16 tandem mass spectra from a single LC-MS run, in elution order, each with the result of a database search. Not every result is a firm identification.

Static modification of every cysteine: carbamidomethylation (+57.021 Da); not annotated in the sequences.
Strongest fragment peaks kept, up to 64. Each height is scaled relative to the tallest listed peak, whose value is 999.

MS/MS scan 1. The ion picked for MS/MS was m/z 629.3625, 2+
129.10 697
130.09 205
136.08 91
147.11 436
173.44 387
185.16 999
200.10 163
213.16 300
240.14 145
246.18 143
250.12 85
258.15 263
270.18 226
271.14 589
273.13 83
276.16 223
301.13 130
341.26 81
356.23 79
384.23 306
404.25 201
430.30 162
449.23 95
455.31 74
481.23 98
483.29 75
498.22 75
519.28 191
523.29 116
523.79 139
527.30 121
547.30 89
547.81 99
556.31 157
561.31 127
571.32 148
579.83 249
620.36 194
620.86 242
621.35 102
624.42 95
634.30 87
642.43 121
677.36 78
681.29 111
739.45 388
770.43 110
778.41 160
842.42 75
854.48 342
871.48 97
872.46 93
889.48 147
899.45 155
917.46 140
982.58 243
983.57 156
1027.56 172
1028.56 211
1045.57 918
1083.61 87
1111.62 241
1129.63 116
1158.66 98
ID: VIGVVRN(+0.98)DKEK 98%
Mods: deamidation on N7 | Error: +1.3 ppm | Explained intensity: 65% | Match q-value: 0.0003 | Precursor neutral mass: 1256.710 Da
Interpreted peaks: 129.10 y1-H2O | 130.09 y1-NH3 | 147.11 y1 | 185.16 a2 | 213.16 b2 | 258.15 y2-H2O | 270.18 b3 | 276.16 y2 | 404.25 y3 | 519.28 y4 | 523.29 y9^2+ | 523.79 y9^2+ 13C | 547.30 b10-H2O^2+ | 556.31 b10^2+ | 571.32 y10-NH3^2+ | 579.83 y10^2+ | 620.36 parent-H2O^2+ | 620.86 parent-H2O^2+ 13C | 624.42 b6 | 634.30 y5 | 739.45 b7 | 854.48 b8 | 871.48 y7-H2O | 872.46 y7-NH3 | 889.48 y7 | 982.58 b9 | 1027.56 y9-H2O | 1028.56 y9-H2O 13C | 1045.57 y9 | 1083.61 a10 | 1111.62 b10 | 1158.66 y10

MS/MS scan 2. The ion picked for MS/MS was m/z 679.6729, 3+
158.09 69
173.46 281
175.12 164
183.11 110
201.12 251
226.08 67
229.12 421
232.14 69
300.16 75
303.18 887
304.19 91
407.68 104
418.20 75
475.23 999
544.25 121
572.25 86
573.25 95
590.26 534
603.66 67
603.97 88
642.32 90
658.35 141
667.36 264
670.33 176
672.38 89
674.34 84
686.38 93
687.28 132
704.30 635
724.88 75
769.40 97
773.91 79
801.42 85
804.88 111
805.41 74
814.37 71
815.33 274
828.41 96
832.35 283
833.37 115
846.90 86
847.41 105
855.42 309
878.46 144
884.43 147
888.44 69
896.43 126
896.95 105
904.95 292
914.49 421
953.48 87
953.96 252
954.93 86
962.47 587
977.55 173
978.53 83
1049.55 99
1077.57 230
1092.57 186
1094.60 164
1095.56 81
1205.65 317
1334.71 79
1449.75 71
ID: IDVTSRLEYKQNN(+0.98)GDAGR 98%
Mods: deamidation on N13 | Error: +2.2 ppm | Explained intensity: 68% | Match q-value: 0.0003 | Precursor neutral mass: 2035.997 Da
Interpreted peaks: 158.09 y1-NH3 | 175.12 y1 | 201.12 a2 | 229.12 b2 | 232.14 y2 | 303.18 y3 | 407.68 y8-H2O^2+ | 418.20 y4 | 475.23 y5 | 590.26 y6 | 658.35 b11-H2O^2+ | 667.36 b11^2+ | 672.38 b6 | 687.28 y7-NH3 | 704.30 y7 | 804.88 y14^2+ | 815.33 y8-NH3 | 832.35 y8 | 846.90 y15-NH3^2+ | 855.42 y15^2+ | 896.43 y16-NH3^2+ | 904.95 y16^2+ | 914.49 b8 | 953.96 y17-NH3^2+ | 962.47 y17^2+ | 1077.57 b9 | 1205.65 b10

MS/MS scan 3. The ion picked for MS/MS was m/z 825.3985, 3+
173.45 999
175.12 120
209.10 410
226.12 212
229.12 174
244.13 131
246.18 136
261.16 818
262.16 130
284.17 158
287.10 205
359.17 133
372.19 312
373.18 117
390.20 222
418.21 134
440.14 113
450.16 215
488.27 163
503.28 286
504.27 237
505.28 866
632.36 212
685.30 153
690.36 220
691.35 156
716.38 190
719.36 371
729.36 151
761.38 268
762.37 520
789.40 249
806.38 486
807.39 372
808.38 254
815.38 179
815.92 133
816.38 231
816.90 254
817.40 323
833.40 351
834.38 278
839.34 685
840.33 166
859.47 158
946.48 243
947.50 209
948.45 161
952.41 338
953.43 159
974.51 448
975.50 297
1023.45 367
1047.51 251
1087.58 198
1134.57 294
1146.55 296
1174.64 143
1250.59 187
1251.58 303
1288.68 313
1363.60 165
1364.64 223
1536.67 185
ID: AHGSGENGEIAYNSLNN(+0.98)IKEEVK 50% / AHGSGENGEIAYNSLN(+0.98)NIKEEVK 45%
The fragments leave the site open.
Precursor neutral mass: 2473.174 Da
Interpreted peaks for the leading candidate: 209.10 b2 | 246.18 y2 | 504.27 y4 | 632.36 y5 | 685.30 b14-H2O^2+ | 839.34 b9 | 952.41 b10 | 974.51 y8 | 1023.45 b11 | 1087.58 y9 | 1174.64 y10 | 1288.68 y11

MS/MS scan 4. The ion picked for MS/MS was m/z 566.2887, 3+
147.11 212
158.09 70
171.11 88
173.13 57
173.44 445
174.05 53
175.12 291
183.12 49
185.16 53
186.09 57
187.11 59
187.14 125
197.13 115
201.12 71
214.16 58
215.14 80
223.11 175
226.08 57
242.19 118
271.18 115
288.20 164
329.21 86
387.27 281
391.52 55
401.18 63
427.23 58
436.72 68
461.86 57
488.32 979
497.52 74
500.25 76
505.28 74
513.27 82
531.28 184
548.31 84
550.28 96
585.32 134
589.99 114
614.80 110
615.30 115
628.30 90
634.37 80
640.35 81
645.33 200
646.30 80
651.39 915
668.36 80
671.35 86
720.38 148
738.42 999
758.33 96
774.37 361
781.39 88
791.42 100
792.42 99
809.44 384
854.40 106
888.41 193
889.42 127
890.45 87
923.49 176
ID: KLSSN(+0.98)NENASYTVLR 90%
Mods: deamidation on N5 | Error: +0.9 ppm | Explained intensity: 60% | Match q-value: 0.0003 | Precursor neutral mass: 1695.844 Da
Interpreted peaks: 158.09 y1-NH3 | 175.12 y1 | 186.09 int. NA | 201.12 int. LS | 242.19 b2 | 271.18 y2-NH3 | 288.20 y2 | 387.27 y3 | 488.32 y4 | 513.27 b5-H2O | 531.28 b5 | 628.30 b6-NH3 | 634.37 y5-NH3 | 645.33 b6 | 651.39 y5 | 738.42 y6 | 774.37 b7 | 792.42 y7-NH3 | 809.44 y7 | 888.41 b8 | 923.49 y8

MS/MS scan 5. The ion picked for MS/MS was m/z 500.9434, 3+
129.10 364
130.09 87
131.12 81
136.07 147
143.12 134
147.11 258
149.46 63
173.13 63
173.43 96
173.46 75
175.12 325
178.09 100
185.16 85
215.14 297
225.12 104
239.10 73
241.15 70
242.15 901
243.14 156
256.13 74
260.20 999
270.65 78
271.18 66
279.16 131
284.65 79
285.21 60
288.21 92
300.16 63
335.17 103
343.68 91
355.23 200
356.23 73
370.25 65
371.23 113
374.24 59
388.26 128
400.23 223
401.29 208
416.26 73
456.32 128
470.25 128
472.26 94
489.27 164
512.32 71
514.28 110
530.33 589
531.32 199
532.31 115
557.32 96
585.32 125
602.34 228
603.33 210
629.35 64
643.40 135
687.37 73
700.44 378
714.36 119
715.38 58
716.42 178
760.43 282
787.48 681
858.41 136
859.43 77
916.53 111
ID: RKN(+0.98)NAESGIELLR 85% / RKNN(+0.98)AESGIELLR 10%
The fragments leave the site open.
Mods: deamidation on N3 | Error: +1.8 ppm | Explained intensity: 32% | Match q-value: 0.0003 | Precursor neutral mass: 1499.808 Da
Interpreted peaks for the leading candidate: 175.12 y1 | 271.18 y2-NH3 | 284.65 b5-NH3^2+ | 285.21 b2 | 288.21 y2 | 300.16 int. GIE | 400.23 b3 | 401.29 y3 | 512.32 y4-H2O | 514.28 b4 | 530.33 y4 | 557.32 a5 | 585.32 b5 | 700.44 y6 | 714.36 b6 | 787.48 y7 | 858.41 b8 | 916.53 y8

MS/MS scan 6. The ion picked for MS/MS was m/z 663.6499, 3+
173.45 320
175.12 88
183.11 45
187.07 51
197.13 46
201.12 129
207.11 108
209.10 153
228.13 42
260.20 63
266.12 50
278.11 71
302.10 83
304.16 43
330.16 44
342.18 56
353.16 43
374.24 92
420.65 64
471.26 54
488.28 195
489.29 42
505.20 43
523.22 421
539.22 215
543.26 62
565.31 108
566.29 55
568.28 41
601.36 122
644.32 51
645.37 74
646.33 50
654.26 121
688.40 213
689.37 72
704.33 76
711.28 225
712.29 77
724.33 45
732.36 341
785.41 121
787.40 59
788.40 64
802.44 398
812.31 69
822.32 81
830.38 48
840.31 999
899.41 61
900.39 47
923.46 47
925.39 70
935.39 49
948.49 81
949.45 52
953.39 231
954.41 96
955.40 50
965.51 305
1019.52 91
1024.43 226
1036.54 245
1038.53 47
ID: AHGSGEN(+0.98)GEIAYNSLNNIK 95%
Mods: deamidation on N7 | Error: +2.2 ppm | Explained intensity: 61% | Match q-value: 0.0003 | Precursor neutral mass: 1987.928 Da
Interpreted peaks: 183.11 int. SL-H2O | 187.07 int. GE | 201.12 int. SL | 209.10 b2 | 228.13 int. LN | 260.20 y2 | 266.12 b3 | 278.11 int. YN | 302.10 int. GEN(+0.98) | 342.18 int. LNN | 353.16 b4 | 374.24 y3 | 420.65 b9^2+ | 471.26 y4-NH3 | 488.28 y4 | 539.22 b6 | 601.36 y5 | 688.40 y6 | 711.28 b8 | 785.41 y7-NH3 | 802.44 y7 | 812.31 a9 | 840.31 b9 | 935.39 b10-H2O | 948.49 y8-NH3 | 953.39 b10 | 965.51 y8 | 1019.52 y9-NH3 | 1024.43 b11 | 1036.54 y9

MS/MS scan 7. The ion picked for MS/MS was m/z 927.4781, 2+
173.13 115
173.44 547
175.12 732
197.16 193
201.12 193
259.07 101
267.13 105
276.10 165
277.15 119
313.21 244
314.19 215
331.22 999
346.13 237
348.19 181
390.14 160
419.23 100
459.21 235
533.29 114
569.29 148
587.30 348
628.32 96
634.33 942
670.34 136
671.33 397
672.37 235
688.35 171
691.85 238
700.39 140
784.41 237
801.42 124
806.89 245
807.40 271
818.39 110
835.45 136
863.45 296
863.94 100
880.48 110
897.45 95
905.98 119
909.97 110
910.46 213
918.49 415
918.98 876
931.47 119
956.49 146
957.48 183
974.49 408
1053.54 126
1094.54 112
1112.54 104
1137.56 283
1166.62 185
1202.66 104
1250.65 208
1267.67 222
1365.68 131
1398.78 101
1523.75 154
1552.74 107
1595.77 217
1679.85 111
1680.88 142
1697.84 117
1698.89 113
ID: KITEDLYW(+3.99)IGANDRR 90%
Mods: oxidation to kynurenine on W8 | Error: -0.8 ppm | Explained intensity: 66% | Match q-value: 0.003 | Precursor neutral mass: 1852.942 Da
Interpreted peaks: 175.12 y1 | 277.15 int. LY | 314.19 y2-NH3 | 331.22 y2 | 346.13 int. TED | 459.21 int. ITED | 569.29 b5-H2O | 587.30 b5 | 634.33 y10^2+ | 670.34 y6-H2O | 671.33 y6-NH3 | 688.35 y6 | 691.85 y11^2+ | 700.39 b6 | 784.41 y7-NH3 | 801.42 y7 | 806.89 y13^2+ | 807.40 y13^2+ 13C | 863.45 b7 | 918.49 parent-H2O^2+ | 918.98 parent-NH3^2+ | 974.49 y8-NH3 | 1053.54 b8 | 1137.56 y9-NH3 | 1166.62 b9 | 1250.65 y10-NH3 | 1267.67 y10 | 1365.68 y11-NH3 | 1523.75 b13 | 1595.77 y13-NH3 | 1679.85 b14

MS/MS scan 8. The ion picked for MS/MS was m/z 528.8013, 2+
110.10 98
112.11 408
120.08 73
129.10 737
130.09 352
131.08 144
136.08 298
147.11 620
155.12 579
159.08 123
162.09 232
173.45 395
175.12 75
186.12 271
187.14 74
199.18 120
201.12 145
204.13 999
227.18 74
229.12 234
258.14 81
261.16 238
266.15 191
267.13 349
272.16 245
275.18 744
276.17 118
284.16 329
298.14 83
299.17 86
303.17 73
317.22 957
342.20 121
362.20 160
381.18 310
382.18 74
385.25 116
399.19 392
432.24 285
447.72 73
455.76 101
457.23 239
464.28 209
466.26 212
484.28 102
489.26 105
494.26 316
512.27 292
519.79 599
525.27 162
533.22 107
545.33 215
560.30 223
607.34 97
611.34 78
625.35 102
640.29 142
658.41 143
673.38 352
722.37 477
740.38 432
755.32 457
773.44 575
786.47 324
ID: (+26.02)-EKDILDLGK 90%
Mods: an acetaldehyde adduct on the N-terminus | Error: +1.7 ppm | Explained intensity: 59% | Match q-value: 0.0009 | Precursor neutral mass: 1055.588 Da
Interpreted peaks: 129.10 y1-H2O | 130.09 y1-NH3 | 147.11 y1 | 186.12 y2-H2O | 199.18 int. IL-CO | 201.12 int. DI-CO | 204.13 y2 | 227.18 int. IL | 229.12 int. DI | 266.15 b2-H2O | 267.13 b2-NH3 | 284.16 b2 | 317.22 y3 | 342.20 int. DIL | 381.18 b3-H2O | 399.19 b3 | 432.24 y4 | 457.23 int. DILD | 484.28 a4 | 494.26 b4-H2O | 512.27 b4 | 519.79 parent-H2O^2+ | 545.33 y5 | 607.34 b5-H2O | 625.35 b5 | 658.41 y6 | 722.37 b6-H2O | 740.38 b6 | 773.44 y7

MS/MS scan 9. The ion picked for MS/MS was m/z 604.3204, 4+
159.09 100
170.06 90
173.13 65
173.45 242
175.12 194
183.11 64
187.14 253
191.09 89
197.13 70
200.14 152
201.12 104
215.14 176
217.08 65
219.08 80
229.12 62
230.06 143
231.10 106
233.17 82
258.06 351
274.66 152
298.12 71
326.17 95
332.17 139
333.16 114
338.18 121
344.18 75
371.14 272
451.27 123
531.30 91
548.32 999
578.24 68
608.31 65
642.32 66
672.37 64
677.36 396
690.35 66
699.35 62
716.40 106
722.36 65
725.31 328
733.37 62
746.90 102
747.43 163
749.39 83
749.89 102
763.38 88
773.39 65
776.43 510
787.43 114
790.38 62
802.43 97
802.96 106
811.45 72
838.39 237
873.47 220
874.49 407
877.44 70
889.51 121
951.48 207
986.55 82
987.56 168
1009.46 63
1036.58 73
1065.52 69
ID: ITEVKESN(+0.98)YKGQFIVEPLYR 85% / ITEVKESNYKGQ(+0.98)FIVEPLYR 5%
The fragments leave the site open.
Mods: deamidation on N8 | Error: -0.2 ppm | Explained intensity: 40% | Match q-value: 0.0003 | Precursor neutral mass: 2413.252 Da
Interpreted peaks for the leading candidate: 175.12 y1 | 187.14 a2 | 197.13 b2-H2O | 215.14 b2 | 274.66 y4^2+ | 326.17 b3-H2O | 338.18 y2 | 344.18 b3 | 451.27 y3 | 531.30 y4-NH3 | 548.32 y4 | 677.36 y5 | 763.38 b13^2+ | 776.43 y6 | 787.43 b7 | 889.51 y7 | 1036.58 y8 | 1065.52 b9

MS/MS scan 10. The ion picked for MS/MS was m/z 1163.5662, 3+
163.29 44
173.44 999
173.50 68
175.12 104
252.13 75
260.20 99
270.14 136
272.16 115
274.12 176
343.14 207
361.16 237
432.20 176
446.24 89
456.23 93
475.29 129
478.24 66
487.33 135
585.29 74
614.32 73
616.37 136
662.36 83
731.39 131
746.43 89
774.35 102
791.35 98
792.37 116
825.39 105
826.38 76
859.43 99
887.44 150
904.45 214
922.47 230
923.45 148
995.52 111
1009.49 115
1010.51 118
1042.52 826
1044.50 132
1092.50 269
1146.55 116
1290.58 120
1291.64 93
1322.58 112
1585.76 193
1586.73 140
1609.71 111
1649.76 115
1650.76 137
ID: LCSLAVSLGDTETLIQHPASM(+15.99)THSPYTKEER at M+1 85%
Mods: oxidation on M21 | Explained intensity: 29% | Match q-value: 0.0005 | Precursor neutral mass: 3487.677 Da (M+1 peak)
Interpreted peaks: 175.12 y1 | 272.16 int. SLA | 274.12 b2 | 343.14 b3-H2O | 361.16 b3 | 432.20 int. CSLA | 456.23 b4-H2O | 904.45 y7-H2O | 922.47 y7 | 1009.49 y8 | 1146.55 y9 | 1585.76 y14-CH4SO | 1649.76 y14 | 1650.76 y14 13C

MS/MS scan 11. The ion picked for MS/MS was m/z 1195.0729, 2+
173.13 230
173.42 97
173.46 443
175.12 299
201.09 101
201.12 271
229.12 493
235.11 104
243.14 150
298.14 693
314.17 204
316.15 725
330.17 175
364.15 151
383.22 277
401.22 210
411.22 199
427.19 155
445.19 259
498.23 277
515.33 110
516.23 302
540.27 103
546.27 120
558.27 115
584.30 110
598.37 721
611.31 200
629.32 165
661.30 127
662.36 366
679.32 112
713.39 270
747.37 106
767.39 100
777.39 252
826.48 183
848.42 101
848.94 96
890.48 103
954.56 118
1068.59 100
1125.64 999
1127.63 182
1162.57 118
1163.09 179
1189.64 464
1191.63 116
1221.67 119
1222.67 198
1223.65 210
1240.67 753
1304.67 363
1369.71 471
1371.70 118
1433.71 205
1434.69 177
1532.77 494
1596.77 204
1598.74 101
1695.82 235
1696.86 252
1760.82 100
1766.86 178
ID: LDSIEAYYEN(+0.98)GNKIDM(+15.99)NLLR at M+1 90%
Mods: deamidation on N10 and oxidation on M16 | Explained intensity: 63% | Precursor neutral mass: 2388.131 Da (M+1 peak)
Interpreted peaks: 175.12 y1 | 201.12 a2 | 229.12 b2 | 298.14 b3-H2O | 314.17 int. IEA | 316.15 b3 | 330.17 int. SIE | 411.22 b4-H2O | 445.19 int. DSIE | 515.33 y4 | 540.27 b5-H2O | 558.27 b5 | 598.37 y5-CH4SO | 611.31 b6-H2O | 629.32 b6 | 662.36 y5 | 713.39 y6-CH4SO | 777.39 y6 | 826.48 y7-CH4SO | 890.48 y7 | 1125.64 y10-CH4SO | 1162.57 parent-CH4SO^2+ | 1189.64 y10 | 1240.67 y11-CH4SO | 1304.67 y11 | 1369.71 y12-CH4SO | 1433.71 y12 | 1532.77 y13-CH4SO | 1596.77 y13

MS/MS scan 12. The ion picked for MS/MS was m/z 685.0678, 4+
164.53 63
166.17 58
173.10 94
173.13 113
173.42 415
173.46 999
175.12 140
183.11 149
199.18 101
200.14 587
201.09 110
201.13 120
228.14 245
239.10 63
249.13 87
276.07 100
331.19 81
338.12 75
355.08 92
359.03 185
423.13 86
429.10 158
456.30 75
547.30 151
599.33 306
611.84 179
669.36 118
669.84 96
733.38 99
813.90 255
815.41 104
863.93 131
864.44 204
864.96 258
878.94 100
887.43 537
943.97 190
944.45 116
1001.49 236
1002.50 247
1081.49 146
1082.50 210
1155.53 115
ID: NLAEFCDIFCEDKVFSVDESRR at M+1 90%
Mods: only the fixed ones | Explained intensity: 35% | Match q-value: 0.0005 | Precursor neutral mass: 2736.242 Da (M+1 peak)
Interpreted peaks: 175.12 y1 | 200.14 a2 | 228.14 b2 | 547.30 y4 | 611.84 y10^2+ | 669.36 y11^2+ | 813.90 y13^2+ | 887.43 y14^2+ | 943.97 y15^2+ | 1001.49 y16^2+ | 1081.49 y17^2+

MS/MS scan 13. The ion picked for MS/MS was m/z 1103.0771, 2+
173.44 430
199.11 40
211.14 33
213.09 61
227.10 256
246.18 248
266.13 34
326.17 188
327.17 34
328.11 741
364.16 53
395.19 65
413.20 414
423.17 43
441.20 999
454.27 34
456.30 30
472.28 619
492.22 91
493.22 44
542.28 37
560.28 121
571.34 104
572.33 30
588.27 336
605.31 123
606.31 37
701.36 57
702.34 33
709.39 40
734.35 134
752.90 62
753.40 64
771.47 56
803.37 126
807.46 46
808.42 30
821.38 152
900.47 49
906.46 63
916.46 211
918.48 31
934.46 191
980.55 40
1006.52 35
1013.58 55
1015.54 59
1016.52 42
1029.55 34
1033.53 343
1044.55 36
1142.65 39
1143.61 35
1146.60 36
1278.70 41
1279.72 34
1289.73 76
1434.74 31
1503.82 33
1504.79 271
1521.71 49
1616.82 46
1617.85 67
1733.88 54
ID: (+26.02)-ADDLFIPEHQLESIVPEVK 45% / (+26.02)-ADDLFLPEHQLESIVPEVK 45%
I/L variants: identical fragment masses.
Precursor neutral mass: 2204.140 Da
Interpreted peaks for the leading candidate: 199.11 int. PE-CO | 211.14 int. IP | 213.09 b2 | 227.10 int. PE | 246.18 y2 | 266.13 int. HQ | 326.17 int. VPE | 328.11 b3 | 364.16 int. PEH | 413.20 a4 | 441.20 b4 | 454.27 y4-H2O | 472.28 y4 | 571.34 y5 | 588.27 b5 | 701.36 b6 | 734.35 int. PEHQLE | 752.90 y13^2+ | 753.40 y13^2+ 13C | 771.47 y7 | 1013.58 y9 | 1278.70 y11 | 1504.79 y13 | 1521.71 b13 | 1616.82 b14-H2O | 1733.88 b15

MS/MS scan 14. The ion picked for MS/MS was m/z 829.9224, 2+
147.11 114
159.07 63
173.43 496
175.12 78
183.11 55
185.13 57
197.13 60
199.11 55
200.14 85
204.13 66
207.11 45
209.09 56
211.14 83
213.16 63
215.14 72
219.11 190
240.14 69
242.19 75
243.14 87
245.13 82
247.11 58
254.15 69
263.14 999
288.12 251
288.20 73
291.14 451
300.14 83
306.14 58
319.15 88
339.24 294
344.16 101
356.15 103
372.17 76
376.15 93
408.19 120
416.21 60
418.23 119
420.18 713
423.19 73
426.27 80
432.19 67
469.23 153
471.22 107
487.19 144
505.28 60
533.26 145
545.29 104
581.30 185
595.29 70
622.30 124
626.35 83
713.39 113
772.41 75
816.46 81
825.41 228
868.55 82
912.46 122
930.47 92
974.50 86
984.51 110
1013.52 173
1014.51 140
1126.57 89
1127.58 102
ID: (+26.02)-TYEILTSPFYVDGK 85%
Mods: an acetaldehyde adduct on the N-terminus | Error: +3.8 ppm | Explained intensity: 40% | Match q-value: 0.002 | Precursor neutral mass: 1657.830 Da
Interpreted peaks: 147.11 y1 | 204.13 y2 | 263.14 a2 | 291.14 b2 | 319.15 y3 | 408.19 int. PFY | 418.23 y4 | 420.18 b3 | 533.26 b4 | 581.30 y5 | 825.41 y7 | 912.46 y8 | 1126.57 y10

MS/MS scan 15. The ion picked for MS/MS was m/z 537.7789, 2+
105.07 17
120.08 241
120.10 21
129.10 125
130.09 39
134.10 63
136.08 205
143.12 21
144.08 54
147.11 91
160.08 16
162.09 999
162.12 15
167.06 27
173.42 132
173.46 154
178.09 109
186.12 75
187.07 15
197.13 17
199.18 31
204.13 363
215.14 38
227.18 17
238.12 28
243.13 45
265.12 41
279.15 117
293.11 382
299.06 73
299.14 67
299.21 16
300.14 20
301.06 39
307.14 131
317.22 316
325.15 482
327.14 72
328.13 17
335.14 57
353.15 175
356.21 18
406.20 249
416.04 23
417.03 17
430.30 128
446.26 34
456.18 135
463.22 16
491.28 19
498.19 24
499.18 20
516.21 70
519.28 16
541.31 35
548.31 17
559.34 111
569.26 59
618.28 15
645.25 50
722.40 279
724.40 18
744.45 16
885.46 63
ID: (+42.01)-FYYEIIGK 85%
Mods: acetylation on the N-terminus | Error: -0.1 ppm | Explained intensity: 79% | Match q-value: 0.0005 | Precursor neutral mass: 1073.543 Da
Interpreted peaks: 120.08 imm. F | 129.10 y1-H2O | 130.09 y1-NH3 | 136.08 imm. Y | 147.11 y1 | 162.09 a1 | 186.12 y2-H2O | 199.18 int. II-CO | 204.13 y2 | 215.14 int. EI-CO | 227.18 int. II | 243.13 int. EI | 265.12 int. YE-CO | 293.11 int. YE | 299.14 int. YY-CO | 299.21 y3-H2O | 317.22 y3 | 325.15 a2 | 327.14 int. YY | 335.14 b2-H2O | 353.15 b2 | 406.20 int. YEI | 430.30 y4 | 456.18 int. YYE | 516.21 b3 | 519.28 int. YEII | 559.34 y5 | 569.26 int. YYEI | 645.25 b4 | 722.40 y6 | 885.46 y7

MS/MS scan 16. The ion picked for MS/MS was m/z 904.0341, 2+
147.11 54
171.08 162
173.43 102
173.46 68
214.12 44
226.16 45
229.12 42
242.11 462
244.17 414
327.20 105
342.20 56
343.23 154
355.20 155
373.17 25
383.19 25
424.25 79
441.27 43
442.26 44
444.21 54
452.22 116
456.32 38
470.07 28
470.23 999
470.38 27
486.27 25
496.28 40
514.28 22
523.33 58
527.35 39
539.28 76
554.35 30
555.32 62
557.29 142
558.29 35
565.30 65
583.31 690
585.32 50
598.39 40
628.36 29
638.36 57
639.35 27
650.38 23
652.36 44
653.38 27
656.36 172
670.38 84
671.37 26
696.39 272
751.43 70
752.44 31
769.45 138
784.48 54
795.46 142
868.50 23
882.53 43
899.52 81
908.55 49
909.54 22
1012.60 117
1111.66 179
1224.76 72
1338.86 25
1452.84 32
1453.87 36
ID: (+26.02)-SGAIDLIVIDSVAALVPK 90%
Mods: an acetaldehyde adduct on the N-terminus | Error: +1.9 ppm | Explained intensity: 72% | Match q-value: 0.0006 | Precursor neutral mass: 1806.054 Da
Interpreted peaks: 147.11 y1 | 171.08 b2 | 214.12 a3 | 226.16 y2-H2O | 229.12 int. ID | 242.11 b3 | 244.17 y2 | 327.20 a4 | 342.20 int. IDL | 343.23 y3 | 355.20 b4 | 373.17 int. DSVA | 441.27 int. DLIV | 452.22 b5-H2O | 456.32 y4 | 470.23 b5 | 527.35 y5 | 565.30 b6-H2O | 583.31 b6 | 598.39 y6 | 696.39 b7 | 784.48 y8 | 795.46 b8 | 899.52 y9 | 908.55 b9 | 1012.60 y10 | 1111.66 y11 | 1224.76 y12

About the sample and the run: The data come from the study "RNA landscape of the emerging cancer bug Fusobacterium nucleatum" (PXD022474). Organism(s): Fusobacterium nucleatum subsp. nucleatum ATCC 23726. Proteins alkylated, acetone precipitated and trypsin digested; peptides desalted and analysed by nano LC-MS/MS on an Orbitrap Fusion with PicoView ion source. Experimental condition: strain: ATCC 23726. Digest: trypsin. Fragment spectra were generated by HCD and measured on Orbitrap Fusion.